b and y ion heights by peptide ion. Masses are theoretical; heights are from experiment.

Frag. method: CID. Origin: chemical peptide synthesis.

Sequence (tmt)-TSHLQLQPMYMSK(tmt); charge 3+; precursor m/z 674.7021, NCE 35
<peaks>
	376.276 (67) <y1>
	398.729 (311) <b5^2>
	455.271 (311) <b6^2>
	463.308 (289) <y2>
	493.256 (200) <y6^2>
	519.301 (999) <b7^2>
	555.309 (89) <b3>
	557.285 (22) <y7^2>
	567.827 (67) <b8^2>
	594.348 (178) <y3>
	633.347 (178) <b9^2>
	668.393 (44) <b4>
	714.879 (133) <b10^2>
	757.412 (178) <y4>
	780.399 (111) <b11^2>
	796.451 (44) <b5>
	823.915 (44) <b12^2>
	888.452 (44) <y5>
	909.536 (89) <b6>
	985.505 (599) <y6>
	1037.594 (244) <b7>
	1113.563 (22) <y7>
</peaks>

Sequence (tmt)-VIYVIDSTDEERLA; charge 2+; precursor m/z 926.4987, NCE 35
<peaks>
	329.239 (380) <b1>
	359.240 (160) <y3>
	417.204 (10) <y7^2>
	442.323 (549) <b2>
	488.283 (430) <y4>
	518.233 (20) <y9^2>
	574.775 (20) <y10^2>
	605.386 (789) <b3>
	617.325 (979) <y5>
	624.309 (20) <y11^2>
	704.454 (829) <b4>
	705.841 (230) <y12^2>
	732.352 (170) <y6>
	762.383 (30) <y13^2>
	817.539 (619) <b5>
	825.433 (999) <b12^2>
	833.400 (210) <y7>
	881.975 (899) <b13^2>
	920.432 (90) <y8>
	932.565 (609) <b6>
	1019.597 (150) <b7>
	1035.459 (380) <y9>
	1120.645 (60) <b8>
	1148.543 (470) <y10>
	1235.672 (629) <b9>
	1247.611 (350) <y11>
	1364.715 (210) <b10>
	1410.675 (599) <y12>
	1493.757 (90) <b11>
	1523.759 (529) <y13>
</peaks>

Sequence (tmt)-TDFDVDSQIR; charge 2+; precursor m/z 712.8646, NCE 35
<peaks>
	331.218 (40) <b1>
	446.245 (380) <b2>
	503.294 (999) <y4>
	593.313 (60) <b3>
	618.321 (60) <y5>
	708.340 (80) <b4>
	717.389 (50) <y6>
	807.409 (80) <b5>
	832.416 (40) <y7>
	922.436 (759) <b6>
	979.484 (240) <y8>
	1009.468 (20) <b7>
	1094.511 (50) <y9>
	1137.526 (70) <b8>
	1250.610 (50) <b9>
</peaks>

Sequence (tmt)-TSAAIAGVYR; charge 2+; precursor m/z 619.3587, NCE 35
<peaks>
	175.119 (60) <y1>
	331.218 (280) <b1>
	338.182 (70) <y2>
	418.250 (200) <b2>
	437.251 (50) <y3>
	489.287 (280) <b3>
	494.272 (180) <y4>
	560.324 (719) <b4>
	565.309 (370) <y5>
	673.408 (699) <b5>
	678.393 (270) <y6>
	744.445 (529) <b6>
	749.430 (420) <y7>
	801.467 (999) <b7>
	820.468 (390) <y8>
	900.535 (929) <b8>
	907.500 (949) <y9>
	1063.599 (460) <b9>
</peaks>

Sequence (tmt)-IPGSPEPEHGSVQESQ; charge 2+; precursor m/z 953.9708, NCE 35
<peaks>
	343.254 (605) <b1>
	440.307 (28) <b2>
	491.210 (70) <y4>
	497.328 (42) <b3>
	500.720 (42) <y9^2>
	584.361 (225) <b4>
	587.309 (113) <b9^2>
	590.278 (56) <y5>
	615.819 (155) <b10^2>
	659.335 (197) <b11^2>
	662.294 (14) <y12^2>
	677.310 (28) <y6>
	681.413 (70) <b5>
	705.810 (28) <y13^2>
	708.870 (225) <b12^2>
	734.332 (84) <y7>
	772.899 (563) <b13^2>
	782.847 (183) <y15^2>
	810.456 (689) <b6>
	837.420 (999) <b14^2>
	871.390 (563) <y8>
	880.936 (872) <b15^2>
	907.509 (56) <b7>
	1036.551 (310) <b8>
	1097.486 (492) <y10>
	1173.610 (352) <b9>
	1230.632 (84) <b10>
	1317.664 (84) <b11>
	1323.581 (141) <y12>
	1410.613 (28) <y13>
	1416.732 (127) <b12>
	1564.687 (689) <y15>
</peaks>

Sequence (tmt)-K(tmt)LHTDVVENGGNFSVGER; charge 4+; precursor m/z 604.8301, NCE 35
<peaks>
	230.629 (16) <y4^2>
	304.162 (16) <y2>
	347.680 (94) <y6^2>
	361.183 (343) <y3>
	384.910 (47) <b6^3>
	404.701 (47) <y7^2>
	417.932 (94) <b7^3>
	433.212 (47) <y8^2>
	460.251 (281) <y4>
	461.723 (328) <y9^2>
	498.961 (219) <b9^3>
	517.968 (250) <b10^3>
	518.744 (219) <y10^2>
	527.326 (94) <b5^2>
	536.975 (219) <b11^3>
	547.283 (562) <y5>
	572.936 (31) <y16^3>
	574.990 (999) <b12^3>
	576.861 (125) <b6^2>
	583.265 (140) <y11^2>
	587.428 (47) <b1>
	626.395 (265) <b7^2>
	632.799 (47) <y12^2>
	653.023 (328) <b14^3>
	682.334 (31) <y13^2>
	686.046 (62) <b15^3>
	690.916 (297) <b8^2>
	694.352 (234) <y6>
	700.512 (125) <b2>
	739.847 (16) <y14^2>
	747.938 (250) <b9^2>
	776.448 (109) <b10^2>
	804.959 (140) <b11^2>
	808.395 (94) <y7>
	861.981 (265) <b12^2>
	865.416 (62) <y8>
	922.438 (31) <y9>
	1036.481 (16) <y10>
</peaks>

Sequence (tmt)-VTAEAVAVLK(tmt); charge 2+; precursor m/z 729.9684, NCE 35
<peaks>
	329.239 (330) <b1>
	376.276 (789) <y1>
	415.289 (10) <y6^2>
	430.286 (230) <b2>
	489.360 (719) <y2>
	501.323 (230) <b3>
	515.329 (10) <y8^2>
	565.853 (10) <y9^2>
	588.428 (490) <y3>
	630.366 (649) <b4>
	659.465 (979) <y4>
	701.403 (999) <b5>
	758.534 (500) <y5>
	800.472 (799) <b6>
	829.571 (569) <y6>
	871.509 (719) <b7>
	958.613 (350) <y7>
	970.577 (669) <b8>
	1029.651 (280) <y8>
	1083.661 (350) <b9>
	1130.698 (819) <y9>
</peaks>

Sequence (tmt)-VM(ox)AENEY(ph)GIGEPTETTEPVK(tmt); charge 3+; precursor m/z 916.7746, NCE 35
<peaks>
	329.239 (30) <b1>
	376.276 (280) <y1>
	401.747 (20) <y5^2>
	475.344 (50) <y2>
	476.274 (30) <b2>
	516.792 (30) <y7^2>
	547.311 (60) <b3>
	567.316 (10) <y8^2>
	572.397 (999) <y3>
	615.843 (310) <y9^2>
	676.354 (40) <b4>
	680.364 (90) <y10^2>
	701.440 (250) <y4>
	708.875 (160) <y11^2>
	765.417 (60) <y12^2>
	790.397 (40) <b5>
	793.927 (90) <y13^2>
	802.487 (220) <y5>
	903.535 (140) <y6>
	979.964 (30) <y15^2>
	1032.578 (70) <y7>
	1036.985 (20) <y16^2>
	1101.506 (40) <y17^2>
	1133.625 (50) <y8>
	1137.025 (30) <y18^2>
	1162.469 (100) <b7>
	1210.542 (30) <y19^2>
	1219.490 (140) <b8>
	1230.678 (170) <y9>
	1332.574 (370) <b9>
	1359.720 (50) <y10>
	1389.596 (50) <b10>
	1416.742 (40) <y11>
	1518.639 (579) <b11>
	1716.739 (20) <b13>
</peaks>

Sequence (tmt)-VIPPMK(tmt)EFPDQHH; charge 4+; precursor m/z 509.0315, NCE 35
<peaks>
	156.077 (10) <y1>
	317.141 (180) <y5^2>
	390.675 (80) <y6^2>
	421.194 (10) <y3>
	442.323 (170) <b2>
	466.566 (10) <y9^3>
	531.268 (40) <y11^3>
	536.221 (20) <y4>
	562.867 (180) <b6^2>
	626.683 (80) <b12^3>
	627.388 (999) <b7^2>
	633.274 (599) <y5>
	633.825 (270) <y8^2>
	699.345 (20) <y9^2>
	700.922 (310) <b8^2>
	747.872 (50) <y10^2>
	749.449 (10) <b9^2>
	780.342 (20) <y6>
	909.385 (10) <y7>
</peaks>

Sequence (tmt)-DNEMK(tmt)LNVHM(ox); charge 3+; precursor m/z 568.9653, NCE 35
<peaks>
	303.112 (59) <y2>
	345.197 (24) <b1>
	402.181 (12) <y3>
	516.224 (12) <y4>
	538.794 (95) <b5^2>
	559.307 (24) <y7^2>
	588.283 (48) <b3>
	595.336 (83) <b6^2>
	652.358 (333) <b7^2>
	680.849 (36) <y9^2>
	701.892 (999) <b8^2>
	770.421 (202) <b9^2>
</peaks>

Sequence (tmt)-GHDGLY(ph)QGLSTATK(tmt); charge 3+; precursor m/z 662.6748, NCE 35
<peaks>
	287.192 (10) <b1>
	355.195 (20) <b5^2>
	368.724 (20) <y5^2>
	376.276 (440) <y1>
	424.251 (40) <b2>
	425.266 (20) <y6^2>
	453.777 (20) <y7^2>
	476.710 (120) <b6^2>
	477.323 (709) <y2>
	517.806 (80) <y8^2>
	539.278 (100) <b3>
	540.739 (280) <b7^2>
	548.361 (410) <y3>
	569.250 (619) <b8^2>
	596.299 (100) <b4>
	625.792 (999) <b9^2>
	639.321 (120) <y9^2>
	649.408 (290) <y4>
	669.308 (80) <b10^2>
	695.863 (20) <y10^2>
	709.383 (70) <b5>
	719.832 (110) <b11^2>
	724.373 (60) <y11^2>
	736.440 (360) <y5>
	755.350 (260) <b12^2>
	781.887 (30) <y12^2>
	805.874 (210) <b13^2>
	849.524 (50) <y6>
	850.416 (60) <y13^2>
	906.546 (170) <y7>
	952.413 (90) <b6>
	1034.604 (30) <y8>
	1080.471 (30) <b7>
	1137.493 (20) <b8>
	1250.577 (30) <b9>
</peaks>